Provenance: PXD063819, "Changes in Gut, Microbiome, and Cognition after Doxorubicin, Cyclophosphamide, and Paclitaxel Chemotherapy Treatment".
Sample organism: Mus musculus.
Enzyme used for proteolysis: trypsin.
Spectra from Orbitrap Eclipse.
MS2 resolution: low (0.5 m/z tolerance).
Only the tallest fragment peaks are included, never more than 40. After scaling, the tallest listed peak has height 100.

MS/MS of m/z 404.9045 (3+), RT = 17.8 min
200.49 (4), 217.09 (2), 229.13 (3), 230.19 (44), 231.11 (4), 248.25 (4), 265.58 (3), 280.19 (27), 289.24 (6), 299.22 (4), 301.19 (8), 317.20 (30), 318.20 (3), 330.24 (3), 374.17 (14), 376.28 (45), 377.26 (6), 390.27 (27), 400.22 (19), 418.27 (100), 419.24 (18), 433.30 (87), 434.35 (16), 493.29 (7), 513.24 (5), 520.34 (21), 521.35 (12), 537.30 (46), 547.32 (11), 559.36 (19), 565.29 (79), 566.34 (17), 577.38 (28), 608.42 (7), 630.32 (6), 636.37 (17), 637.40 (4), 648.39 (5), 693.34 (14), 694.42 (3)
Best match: (+229.16)-STFAGSGK(+229.16) - firm, 99%
Modified residues: a TMT 6/10/11-plex tag on the N-terminus and a TMT 6/10/11-plex tag on K8
Formula: C48[13C]8H91N11[15N]2O16
Calculated monoisotopic mass: 1211.6916 Da
Backbone bonds with an ion: 7 of 7
Stretches of unproven order: none
Peak identities: 280.19: y4-H2O++, 317.20: b1, 376.28: y1, 377.26: y1 13C, 390.27: a2, 400.22: b2-H2O, 418.27: b2, 433.30: y2, 434.35: y2 13C, 520.34: y3, 537.30: a3, 547.32: b3-H2O, 559.36: y4-H2O, 565.29: b3, 566.34: b3 13C, 577.38: y4, 636.37: b4, 637.40: b4 13C, 648.39: y5, 693.34: b5, 694.42: b5 13C